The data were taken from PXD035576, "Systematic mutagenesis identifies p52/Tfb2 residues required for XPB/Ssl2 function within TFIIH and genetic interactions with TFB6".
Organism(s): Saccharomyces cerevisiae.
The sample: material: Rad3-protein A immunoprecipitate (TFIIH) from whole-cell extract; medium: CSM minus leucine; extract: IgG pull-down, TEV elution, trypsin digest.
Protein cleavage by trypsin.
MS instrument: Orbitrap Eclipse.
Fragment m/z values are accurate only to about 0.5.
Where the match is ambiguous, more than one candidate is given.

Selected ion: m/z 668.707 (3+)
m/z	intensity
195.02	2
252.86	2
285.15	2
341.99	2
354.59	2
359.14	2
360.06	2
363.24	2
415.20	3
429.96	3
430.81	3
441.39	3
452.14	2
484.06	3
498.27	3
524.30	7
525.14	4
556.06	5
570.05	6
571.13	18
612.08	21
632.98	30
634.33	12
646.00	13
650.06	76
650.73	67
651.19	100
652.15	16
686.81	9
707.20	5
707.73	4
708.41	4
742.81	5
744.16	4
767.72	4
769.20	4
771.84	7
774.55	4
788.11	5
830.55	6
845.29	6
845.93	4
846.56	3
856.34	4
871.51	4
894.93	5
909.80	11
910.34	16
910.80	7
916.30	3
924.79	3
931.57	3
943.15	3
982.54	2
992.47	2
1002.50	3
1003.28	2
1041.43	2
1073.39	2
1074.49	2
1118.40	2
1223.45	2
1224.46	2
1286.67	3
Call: GKEFEGAVIAFFHLLAVR
Confidence: 90%
Modifications: none
Monoisotopic mass: 2003.0993 Da
Share of listed intensity explained: 21%
Bonds covered: 5 of 17
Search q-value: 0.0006
Precursor neutral mass: 2003.099 Da
Peaks accounted for: 571.13 is y5, 650.06 is y17+++, 830.55 is b15++, 910.34 is y16++, 931.57 is b9